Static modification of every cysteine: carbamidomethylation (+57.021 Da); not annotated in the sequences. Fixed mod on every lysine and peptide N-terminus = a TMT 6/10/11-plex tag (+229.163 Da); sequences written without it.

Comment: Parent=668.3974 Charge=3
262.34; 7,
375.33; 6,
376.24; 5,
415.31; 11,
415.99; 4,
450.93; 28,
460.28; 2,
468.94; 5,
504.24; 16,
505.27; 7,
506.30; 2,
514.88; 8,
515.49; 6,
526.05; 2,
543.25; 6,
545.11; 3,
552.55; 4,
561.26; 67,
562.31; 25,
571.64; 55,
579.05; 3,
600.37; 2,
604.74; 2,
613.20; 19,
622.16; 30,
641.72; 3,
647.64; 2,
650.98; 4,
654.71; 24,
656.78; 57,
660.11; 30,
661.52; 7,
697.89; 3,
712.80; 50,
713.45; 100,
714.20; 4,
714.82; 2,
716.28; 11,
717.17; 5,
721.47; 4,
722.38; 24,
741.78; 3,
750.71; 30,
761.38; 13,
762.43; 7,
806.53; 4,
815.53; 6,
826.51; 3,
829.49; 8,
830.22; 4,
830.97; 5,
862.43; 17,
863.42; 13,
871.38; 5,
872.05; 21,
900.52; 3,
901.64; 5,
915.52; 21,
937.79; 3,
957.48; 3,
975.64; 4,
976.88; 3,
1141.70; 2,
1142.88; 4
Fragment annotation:
  375.33 y3
  504.24 y4
  561.26 y5
  761.38 y7
  862.43 y8
  975.64 y9
  716.28 b4
  829.49 b5
  415.31 b5++
  900.52 b6
  450.93 b6++
  1141.70 b8
  571.64 b8++
  622.16 b9++
  722.38 b11++
  750.71 b12++
  915.52 b15++
  957.48 y9-H2O
  712.80 b11-H2O++
  505.27 y4 iso1
  562.31 y5 iso1
  717.17 b4 iso1
  762.43 y7 iso1
Top hit: YLPLLAQLTTVGEISR, 99%
Mods: only the fixed ones
Elemental formula: C89[13C]4H156N21[15N]O26
Calculated monoisotopic mass: 2002.1666 Da
Mass error: +1.9 ppm
Matched intensity: 53%
Backbone bonds with an ion: 10 of 15
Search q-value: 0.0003
Protein match: Glucosamine 6-phosphate N-acetyltransferase (PAPYR_4182, A0ABQ8UQG8)
Protein's organism: Paratrimastix pyriformis
Precursor neutral mass: 2002.170 Da
Order not fixed by the main ion series: Y1-L4, T10-V11, I14-S15

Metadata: The biological source of the sample is Paratrimastix pyriformis. Conditions of this sample: material: cells; tmt channels: differential centrifugation subcellular fractions (LOPIT). Digestion of the proteins employed trypsin. Setup: Orbitrap Fusion, CID. Fragment masses are of low resolution, good to about 0.5 m/z.